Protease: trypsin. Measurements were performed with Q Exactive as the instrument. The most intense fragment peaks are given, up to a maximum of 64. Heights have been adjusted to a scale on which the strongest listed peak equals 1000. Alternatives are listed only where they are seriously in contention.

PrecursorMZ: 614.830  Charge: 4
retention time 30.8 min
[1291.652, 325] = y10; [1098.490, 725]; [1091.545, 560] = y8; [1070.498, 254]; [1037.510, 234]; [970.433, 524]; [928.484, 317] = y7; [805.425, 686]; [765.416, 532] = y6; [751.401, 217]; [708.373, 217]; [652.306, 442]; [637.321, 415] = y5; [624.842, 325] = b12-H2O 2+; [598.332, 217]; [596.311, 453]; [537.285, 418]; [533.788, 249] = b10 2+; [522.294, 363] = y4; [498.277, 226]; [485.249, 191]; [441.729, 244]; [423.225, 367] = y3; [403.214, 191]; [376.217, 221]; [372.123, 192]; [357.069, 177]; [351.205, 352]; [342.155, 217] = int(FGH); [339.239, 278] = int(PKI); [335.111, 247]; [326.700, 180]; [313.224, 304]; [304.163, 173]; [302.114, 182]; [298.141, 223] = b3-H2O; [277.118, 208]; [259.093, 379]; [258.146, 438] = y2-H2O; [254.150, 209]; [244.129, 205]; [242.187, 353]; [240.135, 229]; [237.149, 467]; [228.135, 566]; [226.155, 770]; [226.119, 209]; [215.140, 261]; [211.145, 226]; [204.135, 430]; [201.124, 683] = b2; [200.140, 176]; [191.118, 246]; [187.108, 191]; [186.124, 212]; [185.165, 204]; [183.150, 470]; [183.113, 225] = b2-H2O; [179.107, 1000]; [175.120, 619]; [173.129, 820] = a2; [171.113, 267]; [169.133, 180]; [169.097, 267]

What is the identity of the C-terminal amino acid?
K, that is, lysine.

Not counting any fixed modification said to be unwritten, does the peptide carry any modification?
Modifications to report: none.

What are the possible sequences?
ISDPKIFGHAVTVYYKDVFEK
Probability: 99%

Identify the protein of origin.
Isocitrate dehydrogenase [NADP] (idh, A0A0K2G8E9), residues 262 to 282.